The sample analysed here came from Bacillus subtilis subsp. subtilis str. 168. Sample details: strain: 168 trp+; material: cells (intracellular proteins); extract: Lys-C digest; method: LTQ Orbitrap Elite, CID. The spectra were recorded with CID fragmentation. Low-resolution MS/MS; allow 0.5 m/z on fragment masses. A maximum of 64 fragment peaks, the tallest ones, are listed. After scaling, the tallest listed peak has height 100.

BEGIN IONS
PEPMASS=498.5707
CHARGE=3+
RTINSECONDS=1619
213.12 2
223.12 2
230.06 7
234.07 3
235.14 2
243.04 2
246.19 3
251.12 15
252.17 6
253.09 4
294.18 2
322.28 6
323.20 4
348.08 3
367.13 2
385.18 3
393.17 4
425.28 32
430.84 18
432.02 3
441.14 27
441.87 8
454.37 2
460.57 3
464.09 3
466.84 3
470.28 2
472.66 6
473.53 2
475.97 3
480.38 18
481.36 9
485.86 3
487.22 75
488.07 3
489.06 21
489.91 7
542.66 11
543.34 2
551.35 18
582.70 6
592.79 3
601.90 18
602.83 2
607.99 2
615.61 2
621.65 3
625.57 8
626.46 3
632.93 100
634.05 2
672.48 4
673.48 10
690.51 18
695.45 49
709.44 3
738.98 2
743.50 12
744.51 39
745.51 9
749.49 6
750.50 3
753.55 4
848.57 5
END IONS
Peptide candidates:
* NDYQLFQHDVSK (confidence 98%)
Modifications: none
Elemental formula: C66H96N18O22
Intensity explained: 36%
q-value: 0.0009
Protein: Uncharacterized protein YxjG (yxjG, P42318)
Observed mass: 1492.690 Da
Order not fixed by the main ion series: F6-V10, S11-K12
What each peak is:
230.06,b2
234.07,y2
393.17,b3
430.84,y7^2+
487.22,y8^2+
551.35,y9^2+
632.93,y10^2+
690.51,y11^2+